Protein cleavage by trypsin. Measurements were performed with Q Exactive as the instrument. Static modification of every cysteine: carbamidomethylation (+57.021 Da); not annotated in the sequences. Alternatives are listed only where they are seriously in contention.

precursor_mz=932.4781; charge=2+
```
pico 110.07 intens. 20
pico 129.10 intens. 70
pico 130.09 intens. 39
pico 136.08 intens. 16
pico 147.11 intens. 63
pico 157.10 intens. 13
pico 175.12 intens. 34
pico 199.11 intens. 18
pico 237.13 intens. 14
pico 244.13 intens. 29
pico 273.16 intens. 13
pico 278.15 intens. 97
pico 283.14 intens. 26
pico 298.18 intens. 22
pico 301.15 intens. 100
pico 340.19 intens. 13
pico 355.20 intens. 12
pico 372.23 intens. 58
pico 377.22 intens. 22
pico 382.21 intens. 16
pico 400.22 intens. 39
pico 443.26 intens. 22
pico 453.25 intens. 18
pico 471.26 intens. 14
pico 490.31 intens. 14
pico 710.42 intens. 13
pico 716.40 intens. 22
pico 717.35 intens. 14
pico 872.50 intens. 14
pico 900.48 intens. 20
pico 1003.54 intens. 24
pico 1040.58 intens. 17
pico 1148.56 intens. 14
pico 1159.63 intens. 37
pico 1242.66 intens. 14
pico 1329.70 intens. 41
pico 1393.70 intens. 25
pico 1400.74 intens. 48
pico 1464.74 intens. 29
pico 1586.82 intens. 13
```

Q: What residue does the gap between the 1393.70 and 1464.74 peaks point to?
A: Subtraction gives 71.04, which matches the residue mass of alanine (A) (71.04).

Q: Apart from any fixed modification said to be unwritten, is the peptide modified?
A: Yes, report oxidation on M8.

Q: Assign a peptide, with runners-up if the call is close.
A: SGVGVASM[Oxidation]GVMRPELVMK
Confidence: confident
Competing matches: none

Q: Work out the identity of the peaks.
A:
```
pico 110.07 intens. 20 ?
pico 129.10 intens. 70 y1-18
pico 130.09 intens. 39 y1-17
pico 136.08 intens. 16 ?
pico 147.11 intens. 63 y1
pico 157.10 intens. 13 int GV
pico 175.12 intens. 34 ?
pico 199.11 intens. 18 ?
pico 237.13 intens. 14 ?
pico 244.13 intens. 29 b3
pico 273.16 intens. 13 a4
pico 278.15 intens. 97 y2
pico 283.14 intens. 26 b4-18
pico 298.18 intens. 22 ?
pico 301.15 intens. 100 b4
pico 340.19 intens. 13 int PEL
pico 355.20 intens. 12 ?
pico 372.23 intens. 58 ?
pico 377.22 intens. 22 y3
pico 382.21 intens. 16 b5-18
pico 400.22 intens. 39 b5
pico 443.26 intens. 22 a6
pico 453.25 intens. 18 b6-18
pico 471.26 intens. 14 b6
pico 490.31 intens. 14 y4
pico 710.42 intens. 13 ?
pico 716.40 intens. 22 y6
pico 717.35 intens. 14 ?
pico 872.50 intens. 14 y7
pico 900.48 intens. 20 prec-64^2
pico 1003.54 intens. 24 y8
pico 1040.58 intens. 17 ?
pico 1148.56 intens. 14 b12
pico 1159.63 intens. 37 y10
pico 1242.66 intens. 14 ?
pico 1329.70 intens. 41 y12-64
pico 1393.70 intens. 25 y12
pico 1400.74 intens. 48 y13-64
pico 1464.74 intens. 29 y13
pico 1586.82 intens. 13 b16
```

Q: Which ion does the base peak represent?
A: m/z 301.15 is b4: the first 4 residues (SGVG), charge 1+.